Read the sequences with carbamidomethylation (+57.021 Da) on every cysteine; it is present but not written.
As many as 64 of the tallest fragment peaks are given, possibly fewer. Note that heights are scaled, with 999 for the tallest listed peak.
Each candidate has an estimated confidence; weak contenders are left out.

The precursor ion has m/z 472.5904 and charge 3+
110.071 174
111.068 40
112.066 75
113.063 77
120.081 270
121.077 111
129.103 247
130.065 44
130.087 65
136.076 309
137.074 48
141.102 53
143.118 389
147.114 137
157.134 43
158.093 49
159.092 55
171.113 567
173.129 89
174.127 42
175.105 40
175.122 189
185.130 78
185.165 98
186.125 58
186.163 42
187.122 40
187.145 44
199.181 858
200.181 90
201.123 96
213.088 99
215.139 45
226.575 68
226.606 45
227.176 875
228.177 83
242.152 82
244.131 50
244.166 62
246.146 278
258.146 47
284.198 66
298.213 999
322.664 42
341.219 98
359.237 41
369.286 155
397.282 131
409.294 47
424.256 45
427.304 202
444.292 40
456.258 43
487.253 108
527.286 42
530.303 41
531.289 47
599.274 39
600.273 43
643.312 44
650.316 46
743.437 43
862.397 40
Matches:
- KALQLPDYPDQK - 0.90
Mods: none
Molecular formula: C64H102N16O20
Share of listed intensity explained: 13%
Bonds covered: 4 of 11
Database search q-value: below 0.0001
Measured neutral mass: 1414.749 Da
Interpreted peaks:
imm. Y 136.076
y1-H2O 129.103
y1 147.114
y4 487.253
y1-NH3 130.087
y4²⁺ 244.131
y2-NH3 258.146
y5 650.316
b4-NH3 424.256
b8-H2O²⁺ 456.258
y7 862.397

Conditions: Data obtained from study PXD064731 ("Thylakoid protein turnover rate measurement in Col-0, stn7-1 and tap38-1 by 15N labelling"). Source species: Arabidopsis thaliana. Sample conditions: strain: Col-0; genotype: wild type; treatment: 15N metabolic labelling. Digestion of the proteins employed trypsin. The measurements used Orbitrap Exploris 240 as the mass spectrometer and HCD for fragmentation.